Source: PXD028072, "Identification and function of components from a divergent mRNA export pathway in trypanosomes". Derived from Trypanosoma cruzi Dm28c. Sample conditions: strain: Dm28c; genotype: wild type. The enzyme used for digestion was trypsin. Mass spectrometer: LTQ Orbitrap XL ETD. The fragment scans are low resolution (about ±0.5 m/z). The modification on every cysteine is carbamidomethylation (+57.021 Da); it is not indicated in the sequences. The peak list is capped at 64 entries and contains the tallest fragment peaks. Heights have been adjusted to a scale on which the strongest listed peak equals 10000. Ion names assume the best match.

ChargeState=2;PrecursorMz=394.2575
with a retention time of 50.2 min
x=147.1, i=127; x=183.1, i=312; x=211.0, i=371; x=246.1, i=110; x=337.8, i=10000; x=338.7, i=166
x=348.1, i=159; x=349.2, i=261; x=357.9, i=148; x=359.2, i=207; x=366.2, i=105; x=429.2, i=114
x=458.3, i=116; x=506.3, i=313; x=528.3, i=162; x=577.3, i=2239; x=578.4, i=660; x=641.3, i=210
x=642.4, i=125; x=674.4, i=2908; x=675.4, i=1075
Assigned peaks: y1 +K = 147.1, y2 +V = 246.1, y3 +L = 359.2, y4 +F = 506.3, y5 +A = 577.3, y6 +P = 674.4, y6²⁺ = 337.8, b2 +LP = 211.0, b4 +AF = 429.2, b6 +LV = 641.3, a2 = 183.1, y5 13C = 578.4, y6 13C = 675.4
Best match: LPAFLVK (99%)
Modifications: none | Chemical formula: C40H66N8O8 | Precursor mass error: +0.1 ppm | Species: Trypanosoma cruzi | Precursor neutral mass: 786.500 Da | Order taken from the database: none